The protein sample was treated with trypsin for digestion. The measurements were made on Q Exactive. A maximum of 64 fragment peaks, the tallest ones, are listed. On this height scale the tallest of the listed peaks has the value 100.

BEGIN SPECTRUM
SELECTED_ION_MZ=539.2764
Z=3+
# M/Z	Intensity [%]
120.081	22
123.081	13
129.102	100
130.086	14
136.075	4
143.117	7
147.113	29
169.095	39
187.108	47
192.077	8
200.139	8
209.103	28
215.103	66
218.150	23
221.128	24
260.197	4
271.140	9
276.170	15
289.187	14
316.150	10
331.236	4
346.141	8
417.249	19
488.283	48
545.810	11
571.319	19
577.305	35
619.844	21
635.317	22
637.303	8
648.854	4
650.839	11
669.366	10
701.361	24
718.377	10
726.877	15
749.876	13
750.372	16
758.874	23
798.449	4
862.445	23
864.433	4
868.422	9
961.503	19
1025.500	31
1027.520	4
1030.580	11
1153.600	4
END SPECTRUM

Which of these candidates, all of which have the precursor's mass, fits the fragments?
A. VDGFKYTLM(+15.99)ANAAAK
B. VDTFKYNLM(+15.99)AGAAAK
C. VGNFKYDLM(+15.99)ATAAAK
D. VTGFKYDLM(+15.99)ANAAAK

The answer is VDTFKYNLM(+15.99)AGAAAK, option B. Matches (b and y ions) = 6 for A, 16 for B, 5 for C and 4 for D.

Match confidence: 0.99
Marked peaks: y1-H2O 129.10 | b2 215.10 | y6 488.28 | a2 187.11 | y11^2 577.31 | y10 1025.50 | y1 147.11 | y13^2 701.36 | y14^2 758.87 | y9 862.45 | y2 218.15 | imm. F 120.08 | y7 635.32 | y7-CH4SO 571.32 | y5 417.25 | y14-H2O^2 iso1 750.37 | y14-CH4SO^2 726.88 | internal FK 276.17 | y1-NH3 130.09 | y3 289.19 | y14-H2O^2 749.88 | y12^2 650.84 | b3 316.15 | y13-CH4SO^2 669.37 | b7 868.42 | internal AGAA 271.14 | y2-H2O 200.14 | y11 1153.60 | y9-CH4SO 798.45 | imm. Y 136.08